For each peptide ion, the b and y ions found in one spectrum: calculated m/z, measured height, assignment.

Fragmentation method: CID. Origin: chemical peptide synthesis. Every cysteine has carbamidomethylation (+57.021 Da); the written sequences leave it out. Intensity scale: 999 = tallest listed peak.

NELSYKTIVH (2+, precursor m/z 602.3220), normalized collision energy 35
244.0928  363 = b2 / 255.1452  166 = y2 / 357.1768  272 = b3 / 368.2292  45 = y3
380.7213  45 = y6++ / 424.2372  30 = y7++ / 444.2089  151 = b4 / 469.2769  272 = y4
475.2531  45 = b8++ / 480.7793  696 = y8++ / 524.7873  30 = b9++ / 545.3006  212 = y9++
607.2722  15 = b5 / 735.3672  76 = b6 / 760.4352  424 = y6 / 836.4149  91 = b7
847.4672  848 = y7 / 949.4989  197 = b8 / 960.5513  303 = y8 / 1048.5674  999 = b9

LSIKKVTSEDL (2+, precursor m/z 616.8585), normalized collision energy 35
201.1234  30 = b2 / 247.1288  40 = y2 / 314.2074  30 = b3 / 376.1714  10 = y3
385.7604  20 = b7++ / 429.2764  30 = b8++ / 442.3024  30 = b4 / 460.2584  40 = y8++
463.2035  30 = y4 / 493.7977  110 = b9++ / 516.8004  140 = y9++ / 551.3112  999 = b10++
560.3164  370 = y10++ / 564.2512  90 = y5 / 570.3973  60 = b5 / 663.3196  20 = y6
669.4658  80 = b6 / 770.5134  70 = b7 / 791.4146  80 = y7 / 857.5455  40 = b8
919.5095  90 = y8 / 986.5881  30 = b9 / 1032.5935  50 = y9 / 1101.6150  30 = b10
1119.6256  20 = y10

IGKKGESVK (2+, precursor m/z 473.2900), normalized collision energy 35
147.1128  146 = y1 / 171.1128  45 = b2 / 242.6657  11 = b5++ / 246.1812  45 = y2
260.1423  22 = y5++ / 299.2078  146 = b3 / 324.1898  22 = y6++ / 333.2133  258 = y3
350.7030  11 = b7++ / 388.2372  427 = y7++ / 400.2372  79 = b8++ / 416.7480  999 = y8++
427.3027  146 = b4 / 462.2558  954 = y4 / 484.3242  45 = b5 / 519.2773  595 = y5
613.3668  382 = b6 / 647.3723  707 = y6 / 700.3988  56 = b7 / 775.4672  79 = y7
799.4672  483 = b8 / 832.4887  157 = y8

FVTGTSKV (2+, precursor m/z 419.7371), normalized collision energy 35
246.1812  20 = y2 / 247.1441  370 = b2 / 296.6687  20 = y6++ / 333.2133  20 = y3
348.1918  70 = b3 / 361.1976  80 = b7++ / 405.2133  30 = b4 / 434.2609  20 = y4
491.2824  110 = y5 / 506.2609  20 = b5 / 592.3301  999 = y6 / 593.2930  330 = b6
691.3985  20 = y7 / 721.3879  90 = b7

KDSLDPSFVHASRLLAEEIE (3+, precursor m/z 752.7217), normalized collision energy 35
261.1445  30 = y2 / 372.1821  20 = b7++ / 390.1871  10 = y3 / 519.2297  20 = y4
559.2722  100 = b5 / 563.7800  50 = b10++ / 590.2668  40 = y5 / 599.2986  40 = b11++
634.3357  30 = y11++ / 720.8651  30 = b13++ / 777.4072  60 = b14++ / 833.9492  340 = b15++
849.4465  190 = y15++ / 869.4678  240 = b16++ / 890.4254  20 = b8 / 906.9600  20 = y16++
933.9891  340 = b17++ / 972.5360  10 = y8 / 989.4938  110 = b9 / 998.5104  999 = b18++
1007.0180  60 = y18++ / 1055.0524  280 = b19++ / 1059.5681  30 = y9 / 1064.5315  140 = y19++
1130.6052  40 = y10 / 1267.6641  10 = y11

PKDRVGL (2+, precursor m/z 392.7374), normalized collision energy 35
132.1019  20 = y1 / 189.1234  30 = y2 / 226.1550  180 = b2 / 249.1452  30 = b4++
288.1918  20 = y3 / 298.6794  50 = b5++ / 327.1901  120 = b6++ / 341.1819  120 = b3
344.2110  260 = y6++ / 444.2929  170 = y4 / 497.2831  40 = b4 / 559.3198  999 = y5
596.3515  40 = b5 / 653.3729  20 = b6 / 687.4148  380 = y6

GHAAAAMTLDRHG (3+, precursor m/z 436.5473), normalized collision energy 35
185.1033  80 = y3++ / 195.0876  290 = b2 / 213.0982  20 = y2 / 242.6168  20 = y4++
266.1248  90 = b3 / 299.1588  100 = y5++ / 305.6419  10 = b7++ / 337.1619  20 = b4
349.6826  210 = y6++ / 356.1658  50 = b8++ / 369.1993  80 = y3 / 408.1990  40 = b5
412.7078  20 = b9++ / 415.2029  170 = y7++ / 450.7214  60 = y8++ / 470.2213  10 = b10++
479.2361  200 = b6 / 484.2263  310 = y4 / 486.2400  120 = y9++ / 521.7585  230 = y10++
548.2719  150 = b11++ / 557.2771  999 = y11++ / 597.3104  220 = y5 / 610.2766  140 = b7
625.8066  10 = y12++ / 698.3580  180 = y6 / 711.3243  70 = b8 / 829.3985  30 = y7
939.4353  30 = b10

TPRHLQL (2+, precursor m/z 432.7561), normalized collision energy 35
260.1605  60 = y2 / 303.1795  40 = b5++ / 333.7059  10 = y5++ / 355.2088  20 = b3
367.2088  999 = b6++ / 373.2445  40 = y3 / 382.2323  50 = y6++ / 492.2677  110 = b4
510.3035  30 = y4 / 605.3518  260 = b5 / 666.4045  10 = y5 / 733.4104  20 = b6

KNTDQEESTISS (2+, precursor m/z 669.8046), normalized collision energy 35
193.0819  40 = y2 / 306.1660  30 = y3 / 407.2137  20 = y4 / 423.1854  20 = b7++
459.2198  70 = b4 / 494.2457  70 = y5 / 517.2253  110 = b9++ / 573.7673  380 = b10++
587.2784  90 = b5 / 617.2833  999 = b11++ / 623.2883  50 = y6 / 716.3210  80 = b6
752.3309  50 = y7 / 845.3635  200 = b7 / 880.3894  30 = y8 / 932.3956  90 = b8
1033.4432  240 = b9 / 1146.5273  629 = b10

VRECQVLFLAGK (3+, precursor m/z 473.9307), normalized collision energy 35
204.1343  50 = y2 / 256.1768  40 = b2 / 268.1656  60 = y5++ / 273.1287  10 = b4++
275.1714  110 = y3 / 324.7076  160 = y6++ / 337.1580  270 = b5++ / 374.2418  80 = y7++
385.2194  20 = b3 / 386.6922  839 = b6++ / 388.2554  210 = y4 / 438.2711  30 = y8++
443.2342  759 = b7++ / 516.7684  170 = b8++ / 518.2864  30 = y9++ / 535.3239  829 = y5
545.2501  30 = b4 / 573.3104  100 = b9++ / 582.8077  10 = y10++ / 608.8290  110 = b10++
637.3397  20 = b11++ / 648.4079  999 = y6 / 660.8583  30 = y11++ / 673.3086  230 = b5
747.4763  180 = y7 / 772.3770  220 = b6 / 885.4611  30 = b7

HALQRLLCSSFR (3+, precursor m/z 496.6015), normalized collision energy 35
175.1190  30 = y1 / 209.1033  130 = b2 / 303.6772  70 = b5++ / 322.1874  20 = y2
360.2192  20 = b6++ / 409.2194  10 = y3 / 416.7612  40 = b7++ / 450.2459  30 = b4
519.7793  20 = y8++ / 540.2925  10 = b9++ / 583.8086  160 = y9++ / 640.3506  989 = y10++
656.2820  70 = y5 / 657.3428  40 = b11++ / 675.8692  999 = y11++ / 769.3661  20 = y6
882.4502  10 = y7

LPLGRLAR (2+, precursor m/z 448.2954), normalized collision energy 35
175.1190  346 = y1 / 211.1441  166 = b2 / 246.1561  51 = y2 / 258.1743  26 = y4++
286.6850  77 = y5++ / 324.2282  51 = b3 / 325.7210  26 = b6++ / 343.2270  115 = y6++
359.2401  102 = y3 / 361.2396  51 = b7++ / 381.2496  26 = b4 / 391.7534  999 = y7++
515.3412  26 = y4 / 537.3508  64 = b5 / 572.3627  102 = y5 / 650.4348  51 = b6
685.4468  102 = y6 / 721.4719  512 = b7 / 782.4995  51 = y7

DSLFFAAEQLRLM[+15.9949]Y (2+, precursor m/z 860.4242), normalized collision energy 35
316.1503  10 = b3 / 329.1166  110 = y2 / 442.2006  220 = y3 / 463.2187  30 = b4
598.3018  579 = y4 / 610.2871  40 = b5 / 629.3184  20 = y10++ / 639.8275  160 = b11++
681.3243  80 = b6 / 696.3695  230 = b12++ / 702.8527  20 = y11++ / 711.3858  260 = y5
752.3614  130 = b7 / 759.3947  10 = y12++ / 769.8872  999 = b13++ / 839.4444  150 = y6
881.4039  80 = b8 / 968.4870  160 = y7 / 1009.4625  130 = b9 / 1039.5240  180 = y8
1110.5612  140 = y9 / 1122.5466  420 = b10 / 1257.6296  110 = y10 / 1278.6477  470 = b11
1391.7318  250 = b12 / 1404.6980  20 = y11